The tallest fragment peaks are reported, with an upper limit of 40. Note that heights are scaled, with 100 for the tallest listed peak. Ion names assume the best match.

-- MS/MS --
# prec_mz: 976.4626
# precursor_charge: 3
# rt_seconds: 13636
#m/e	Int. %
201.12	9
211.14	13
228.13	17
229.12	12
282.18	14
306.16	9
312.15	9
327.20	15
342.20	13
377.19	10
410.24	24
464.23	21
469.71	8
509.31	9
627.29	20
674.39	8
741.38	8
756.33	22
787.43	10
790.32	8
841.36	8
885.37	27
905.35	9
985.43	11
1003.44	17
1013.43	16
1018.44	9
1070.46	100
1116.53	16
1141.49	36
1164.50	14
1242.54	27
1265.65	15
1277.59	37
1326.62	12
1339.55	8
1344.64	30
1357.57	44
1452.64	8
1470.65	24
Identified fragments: internal ID-CO (201.12) | b2 (228.13) | internal ID (229.12) | y2 (306.16) | b3 (327.20) | internal LLD (342.20) | y3 (377.19) | y4 (464.23) | y5 (627.29) | b7 (741.38) | y6 (756.33) | y7 (885.37) | b9-H2O (985.43) | b9 (1003.44) | y8 (1013.43) | y9 (1070.46) | b10 (1116.53) | y10 (1141.49) | y11 (1242.54) | b12-H2O (1326.62) | y12-H2O (1339.55) | b12 (1344.64) | y12 (1357.57) | y13-H2O (1452.64) | y13 (1470.65)
Best hit: QVVIDGETC(+58.01)LLDILDTAGQEEYSAMR
Conf.: 99%
Alternative assignments: none
Formula: C123H199N31O47S2; Calculated monoisotopic mass: 2926.3576 Da; Share of listed intensity explained: 73%; Bond coverage: 18 of 25; Neutral mass: 2926.366 Da

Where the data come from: The study covers Callithrix jacchus and Mus musculus. The sample: health: normal; time: adult; extract: postsynaptic density fraction. Enzymatic digestion was performed using trypsin. Mass spectrometer: Q Exactive HF-X. Fragmentation method: HCD.